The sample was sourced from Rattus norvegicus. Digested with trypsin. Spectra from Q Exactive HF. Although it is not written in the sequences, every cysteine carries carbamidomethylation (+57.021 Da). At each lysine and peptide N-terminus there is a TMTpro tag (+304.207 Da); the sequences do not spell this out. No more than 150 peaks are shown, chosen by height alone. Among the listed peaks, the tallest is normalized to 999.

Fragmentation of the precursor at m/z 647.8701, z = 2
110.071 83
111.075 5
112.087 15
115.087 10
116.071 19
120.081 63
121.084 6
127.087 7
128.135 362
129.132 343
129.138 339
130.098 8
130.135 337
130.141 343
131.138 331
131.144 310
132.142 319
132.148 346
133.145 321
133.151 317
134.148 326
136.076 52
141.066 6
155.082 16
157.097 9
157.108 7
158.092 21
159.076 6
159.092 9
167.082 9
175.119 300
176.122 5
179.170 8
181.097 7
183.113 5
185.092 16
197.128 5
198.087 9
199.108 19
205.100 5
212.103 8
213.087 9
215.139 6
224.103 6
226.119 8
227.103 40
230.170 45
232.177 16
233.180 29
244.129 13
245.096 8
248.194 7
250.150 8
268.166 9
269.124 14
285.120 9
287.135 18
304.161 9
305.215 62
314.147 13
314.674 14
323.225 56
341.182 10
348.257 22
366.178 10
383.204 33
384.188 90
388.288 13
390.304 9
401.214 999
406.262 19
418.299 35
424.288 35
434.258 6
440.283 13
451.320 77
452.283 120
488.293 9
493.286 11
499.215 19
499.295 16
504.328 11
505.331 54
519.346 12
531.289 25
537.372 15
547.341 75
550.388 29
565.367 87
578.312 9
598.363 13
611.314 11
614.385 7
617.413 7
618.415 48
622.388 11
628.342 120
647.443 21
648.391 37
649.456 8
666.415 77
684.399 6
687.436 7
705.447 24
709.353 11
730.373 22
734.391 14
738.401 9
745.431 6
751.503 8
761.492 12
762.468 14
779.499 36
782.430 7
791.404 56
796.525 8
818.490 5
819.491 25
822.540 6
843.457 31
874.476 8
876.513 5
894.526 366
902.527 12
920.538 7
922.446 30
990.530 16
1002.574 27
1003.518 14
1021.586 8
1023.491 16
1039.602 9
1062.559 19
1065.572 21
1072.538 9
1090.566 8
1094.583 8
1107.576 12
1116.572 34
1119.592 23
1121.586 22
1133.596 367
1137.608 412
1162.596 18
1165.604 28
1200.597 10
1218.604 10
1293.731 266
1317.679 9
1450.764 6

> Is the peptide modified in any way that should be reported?
No, nothing to report.

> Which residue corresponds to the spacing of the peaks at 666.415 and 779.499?
For a gap of 113.084, the match is leucine or isoleucine (L/I), with residue mass 113.084.

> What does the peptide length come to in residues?
8 residues in total.

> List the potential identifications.
FITIDPER
Reliability: 99%

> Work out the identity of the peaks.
{"112.087": "imm(R-NH3)", "120.081": "imm(F)", "121.084": "imm(F)+i", "128.135": "tag reporter", "129.132": "tag reporter", "129.138": "tag reporter", "130.135": "tag reporter", "130.141": "tag reporter", "131.138": "tag reporter", "131.144": "tag reporter", "132.142": "tag reporter", "132.148": "tag reporter", "133.145": "tag reporter", "133.151": "tag reporter", "134.148": "tag reporter", "157.108": "y1-H2O", "158.092": "y1-NH3", "175.119": "y1", "176.122": "y1+i", "185.092": "int DP-CO", "197.128": "int IT-H2O", "199.108": "int PE-CO", "213.087": "int DP", "215.139": "int IT", "227.103": "int PE", "287.135": "y2-NH3", "304.161": "y2", "305.215": "whole tag", "383.204": "y3-H2O", "384.188": "y3-NH3", "401.214": "y3", "424.288": "a1", "452.283": "b1", "499.215": "y4-NH3", "537.372": "a2", "565.367": "b2", "611.314": "y5-H2O", "666.415": "b3", "730.373": "y6", "751.503": "a4", "761.492": "b4-H2O", "779.499": "b4", "843.457": "y7", "876.513": "b5-H2O", "894.526": "b5"}